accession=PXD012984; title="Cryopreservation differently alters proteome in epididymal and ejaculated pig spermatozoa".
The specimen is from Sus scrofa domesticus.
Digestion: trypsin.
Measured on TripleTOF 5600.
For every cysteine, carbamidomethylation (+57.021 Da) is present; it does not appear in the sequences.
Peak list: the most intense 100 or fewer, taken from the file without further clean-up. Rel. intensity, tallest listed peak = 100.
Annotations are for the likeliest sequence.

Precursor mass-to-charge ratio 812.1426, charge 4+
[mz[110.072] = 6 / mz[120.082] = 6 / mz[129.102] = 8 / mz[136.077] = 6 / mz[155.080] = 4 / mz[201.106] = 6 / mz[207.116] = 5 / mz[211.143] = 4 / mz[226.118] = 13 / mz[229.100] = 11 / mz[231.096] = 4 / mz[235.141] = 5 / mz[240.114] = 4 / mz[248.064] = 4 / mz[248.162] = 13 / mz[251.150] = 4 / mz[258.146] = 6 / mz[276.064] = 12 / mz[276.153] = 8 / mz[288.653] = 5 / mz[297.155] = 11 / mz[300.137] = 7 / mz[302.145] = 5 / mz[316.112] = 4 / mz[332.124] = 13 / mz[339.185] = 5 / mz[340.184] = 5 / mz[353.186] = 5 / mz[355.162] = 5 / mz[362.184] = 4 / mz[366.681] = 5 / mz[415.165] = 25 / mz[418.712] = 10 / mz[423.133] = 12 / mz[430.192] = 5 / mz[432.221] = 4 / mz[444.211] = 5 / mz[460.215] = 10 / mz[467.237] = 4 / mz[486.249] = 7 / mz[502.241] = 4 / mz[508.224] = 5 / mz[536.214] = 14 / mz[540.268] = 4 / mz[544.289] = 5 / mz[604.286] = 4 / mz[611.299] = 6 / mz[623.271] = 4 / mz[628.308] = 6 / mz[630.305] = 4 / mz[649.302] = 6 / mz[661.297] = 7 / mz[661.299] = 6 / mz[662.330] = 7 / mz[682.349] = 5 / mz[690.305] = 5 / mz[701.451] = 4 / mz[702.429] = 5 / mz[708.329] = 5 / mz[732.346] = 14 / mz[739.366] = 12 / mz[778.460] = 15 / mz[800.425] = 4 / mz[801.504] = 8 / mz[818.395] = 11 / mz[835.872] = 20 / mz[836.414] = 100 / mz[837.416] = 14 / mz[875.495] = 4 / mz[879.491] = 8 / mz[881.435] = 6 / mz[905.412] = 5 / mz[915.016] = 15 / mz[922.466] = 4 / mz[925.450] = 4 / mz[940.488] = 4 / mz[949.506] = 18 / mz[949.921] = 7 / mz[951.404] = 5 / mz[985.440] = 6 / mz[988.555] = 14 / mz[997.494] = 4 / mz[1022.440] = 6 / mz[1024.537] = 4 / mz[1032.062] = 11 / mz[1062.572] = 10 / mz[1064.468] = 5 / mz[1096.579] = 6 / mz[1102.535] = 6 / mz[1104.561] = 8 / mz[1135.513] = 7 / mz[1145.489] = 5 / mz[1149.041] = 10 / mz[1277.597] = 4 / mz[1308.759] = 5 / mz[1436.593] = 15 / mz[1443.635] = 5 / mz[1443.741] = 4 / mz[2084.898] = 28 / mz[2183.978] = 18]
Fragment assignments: 276.153 y2 +EK, 540.268 y4 +YT, 611.299 y5 +A, 682.349 y6 +A, 739.366 y7 +G, 836.414 y8 +P, 418.712 y8++, 949.506 y9 +L, 1062.572 y10 +I, 276.064 b2 +DC, 423.133 b3 +F, 536.214 b4 +I, 649.302 b5 +I, 1443.635 b12, 835.872 b15++ +VGA, 949.921 b17++ +PM, 985.440 b18++ +A, 2084.898 b19 +D, 2183.978 b20 +V, 1149.041 b21++ +I, 129.102 y1-H2O, 258.146 y2-H2O, 297.155 y5-H2O++, 818.395 y8-H2O, 508.224 a4, 201.106 PM-CO internal, 211.143 LP internal, 226.118 GAP internal, 229.100 PM internal, 231.096 TE internal, 300.137 APM internal, 415.165 PMAD internal, 110.072 H immonium, 120.082 F immonium, 136.077 Y immonium, 837.416 y8 isotope
Ranked matches:
  DCFIIYQGHHGDVGAPMADVILPGAAYTEK (secure)
Mods: only the fixed ones | Intensity explained: 53% | Backbone bonds with an ion: 17 of 29 | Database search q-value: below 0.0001 | Order not shown by the fragments: D1-C2, Y6-D12, V13-A15, P16-M17, Y27-T28, E29-K30